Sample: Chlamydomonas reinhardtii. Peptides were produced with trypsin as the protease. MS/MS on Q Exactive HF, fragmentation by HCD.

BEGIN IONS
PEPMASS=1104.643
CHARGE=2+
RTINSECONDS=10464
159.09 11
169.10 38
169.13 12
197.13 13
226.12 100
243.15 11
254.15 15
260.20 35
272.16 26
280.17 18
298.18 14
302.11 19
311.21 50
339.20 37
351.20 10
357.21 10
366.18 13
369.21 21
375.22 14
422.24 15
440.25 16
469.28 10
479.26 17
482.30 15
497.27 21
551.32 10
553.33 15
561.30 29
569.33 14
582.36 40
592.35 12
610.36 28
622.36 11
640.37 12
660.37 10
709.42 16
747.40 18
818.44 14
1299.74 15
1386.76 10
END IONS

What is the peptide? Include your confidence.
PAGLTGLVLSPVTALASVWDLK
Estimated probability: 99%

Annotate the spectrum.
y(2) at 260.20; y(3) at 375.22; y(4) at 561.30; y(5) at 660.37; y(6) at 747.40; y(7) at 818.44; y(12) at 1299.74; y(13) at 1386.76; b(2) at 169.10; b(3) at 226.12; b(4) at 339.20; b(5) at 440.25; b(6) at 497.27; b(7) at 610.36; b(8) at 709.42; y(3)-H2O at 357.21; b(5)-H2O at 422.24; b(6)-H2O at 479.26; b(7)-H2O at 592.35; a(4) at 311.21; a(6) at 469.28; a(7) at 582.36; int PV-CO at 169.13; int PV at 197.13; int GLT-H2O at 254.15; int GLT at 272.16; int LSP-H2O at 280.17; int LSP at 298.18; int WD at 302.11; int PVTA at 369.21; int PVTAL at 482.30; int PVTALA at 553.33; W immonium at 159.09

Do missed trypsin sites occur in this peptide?
Missed cleavages: none.

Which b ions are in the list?
b2, b3, b4, b5, b6, b7 and b8.